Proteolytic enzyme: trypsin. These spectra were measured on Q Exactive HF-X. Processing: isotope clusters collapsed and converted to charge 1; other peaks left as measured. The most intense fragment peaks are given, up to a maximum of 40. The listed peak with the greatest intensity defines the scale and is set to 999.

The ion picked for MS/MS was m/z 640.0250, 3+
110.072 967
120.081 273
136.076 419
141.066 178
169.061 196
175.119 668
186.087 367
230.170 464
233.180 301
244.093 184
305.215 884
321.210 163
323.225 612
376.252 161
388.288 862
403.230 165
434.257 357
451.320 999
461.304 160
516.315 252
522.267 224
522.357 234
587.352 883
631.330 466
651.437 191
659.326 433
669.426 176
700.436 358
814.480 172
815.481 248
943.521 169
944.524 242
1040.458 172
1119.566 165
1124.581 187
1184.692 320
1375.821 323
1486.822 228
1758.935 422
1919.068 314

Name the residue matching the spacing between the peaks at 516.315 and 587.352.
A difference of 71.037 is observed; it matches alanine (A), residue mass 71.037.

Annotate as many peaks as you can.
- 305.22: tag ion
- 587.35: y5
- 175.12: y1
- 186.09: b2
- 700.44: y6
- 1375.82: y9
- 516.32: y4
- 169.06: b2-NH3
- 814.48: y7
- 943.52: y8
- 403.23: y3

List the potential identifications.
- ANEDLK[TMTpro]ENIAIVER (confident)

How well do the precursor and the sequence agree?
Theory gives m/z 640.0237; the error is then +2.1 ppm.

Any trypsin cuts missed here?
1 (after K6).

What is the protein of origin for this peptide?
Myosin-6 (LOC103065347, A0A9F5JBQ6), residues 1637 to 1650 (shared; other genes: 1).